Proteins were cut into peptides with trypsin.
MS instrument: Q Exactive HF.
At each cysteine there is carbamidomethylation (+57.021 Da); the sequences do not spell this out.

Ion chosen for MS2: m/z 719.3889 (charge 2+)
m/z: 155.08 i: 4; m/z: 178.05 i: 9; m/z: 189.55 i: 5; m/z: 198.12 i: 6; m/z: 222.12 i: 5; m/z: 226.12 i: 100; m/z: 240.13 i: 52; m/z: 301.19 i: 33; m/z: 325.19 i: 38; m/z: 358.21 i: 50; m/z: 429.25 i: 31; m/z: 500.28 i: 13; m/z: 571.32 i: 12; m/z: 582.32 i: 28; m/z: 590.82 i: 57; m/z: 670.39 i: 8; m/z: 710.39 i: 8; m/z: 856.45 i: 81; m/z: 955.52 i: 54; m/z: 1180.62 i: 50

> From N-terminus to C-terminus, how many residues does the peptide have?
Its length is 15 residues.

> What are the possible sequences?
EKPQVGEVAAAGPGK
Confidence in the match: high, 99%

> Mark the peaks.
- 155.08: GP internal
- 198.12: PQ-CO internal
- 226.12: PQ internal
- 240.13: b(2)-H2O
- 301.19: y(3)
- 325.19: PQV internal
- 358.21: y(4)
- 429.25: y(5)
- 500.28: y(6)
- 571.32: y(7)
- 590.82: y(13)++
- 670.39: y(8)
- 710.39: parent-H2O++
- 856.45: y(10)
- 955.52: y(11)
- 1180.62: y(13)

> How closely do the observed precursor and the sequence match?
Taking 719.3884 as the calculated m/z, the error equals +0.6 ppm.

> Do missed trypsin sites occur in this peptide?
No site was missed.

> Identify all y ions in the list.
y3, y4, y5, y6, y7, y8, y10, y11 and y13.

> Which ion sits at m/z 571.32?
The ion y(7) gives the peak at m/z 571.32; it corresponds to the last 7 residues (AAAGPGK), charge 1+.